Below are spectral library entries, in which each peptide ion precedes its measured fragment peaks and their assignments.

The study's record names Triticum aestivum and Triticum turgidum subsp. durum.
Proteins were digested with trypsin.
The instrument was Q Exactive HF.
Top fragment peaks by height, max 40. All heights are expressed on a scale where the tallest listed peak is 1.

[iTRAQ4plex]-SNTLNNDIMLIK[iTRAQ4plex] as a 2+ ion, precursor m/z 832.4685
1663.931 | 1.00
233.221 | 0.53
291.214 | 0.40 y1
231.214 | 0.37
404.297 | 0.23 y2
1646.897 | 0.20
903.423 | 0.20 b7
1104.610 | 0.19 y8
429.219 | 0.17 b3-H2O
761.502 | 0.15 y5
145.109 | 0.14 whole tag
1147.538 | 0.13 b9
1016.497 | 0.11 b8
1645.894 | 0.11
447.228 | 0.10 b3
648.419 | 0.10 y4
517.379 | 0.10 y3
1260.622 | 0.09 b10
1520.841 | 0.08
904.416 | 0.07
560.311 | 0.07 b4
822.901 | 0.07
674.352 | 0.06 b5
1419.624 | 0.06
303.147 | 0.06
346.183 | 0.06 b2
532.318 | 0.06 a4
1519.813 | 0.05
516.286 | 0.05
876.535 | 0.05 y6
232.140 | 0.05 b1
403.206 | 0.05
886.407 | 0.04 b7-NH3
1253.112 | 0.04
147.112 | 0.04
999.493 | 0.04 b8-NH3
991.557 | 0.04
542.304 | 0.04 b4-H2O
990.568 | 0.04 y7
110.071 | 0.03
How sure: almost certain

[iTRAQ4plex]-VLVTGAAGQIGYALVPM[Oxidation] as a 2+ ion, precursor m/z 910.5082
263.105 | 1.00 y2
941.548 | 0.43 b9
1111.650 | 0.37 b11
685.435 | 0.34 b6
756.469 | 0.25 b7
233.221 | 0.20
199.107 | 0.19 y2-CH4SO
166.053 | 0.18 y1
136.075 | 0.16 immonium Y
1054.636 | 0.16 b10
231.214 | 0.14
456.328 | 0.14 b3
830.523 | 0.13
227.214 | 0.13
557.375 | 0.10 b4
614.399 | 0.10 b5
471.304 | 0.10
1345.755 | 0.09 b13
813.497 | 0.08 b8
357.262 | 0.08 b2
145.109 | 0.08 whole tag
1274.714 | 0.06 b12
527.822 | 0.06
584.377 | 0.06
444.293 | 0.06
893.458 | 0.05
244.178 | 0.05 b1
208.725 | 0.05
378.740 | 0.05
120.081 | 0.04
291.215 | 0.04
407.250 | 0.04
101.071 | 0.04 immonium Q
563.330 | 0.04
175.119 | 0.04
1346.741 | 0.04
302.150 | 0.03
596.389 | 0.03 b5-H2O
1275.737 | 0.03
292.128 | 0.03 int(GYA)
How sure: almost certain

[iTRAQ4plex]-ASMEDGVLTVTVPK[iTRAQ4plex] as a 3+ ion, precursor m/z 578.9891
388.266 | 1.00 y2
233.221 | 0.77
231.214 | 0.58
110.071 | 0.53
834.375 | 0.44 b7
291.214 | 0.43 y1
145.109 | 0.35 whole tag
735.307 | 0.33 b6
1096.578 | 0.27
438.282 | 0.27
744.421 | 0.24
752.454 | 0.23
629.381 | 0.20
227.213 | 0.18
538.353 | 0.16
743.423 | 0.15
637.424 | 0.15
1030.498 | 0.14 b9-H2O
947.456 | 0.13 b8
890.510 | 0.12
343.246 | 0.12
442.314 | 0.12
244.177 | 0.12
843.491 | 0.11
537.351 | 0.11
678.282 | 0.11 b5
253.092 | 0.11
588.384 | 0.10 y4
563.261 | 0.10 b4
173.128 | 0.10
1011.611 | 0.09
1195.642 | 0.09
742.417 | 0.09
1048.516 | 0.08 b9
548.293 | 0.08
628.375 | 0.08
806.385 | 0.08 a7
445.760 | 0.08
669.449 | 0.07 y5-H2O
187.071 | 0.07
How sure: almost certain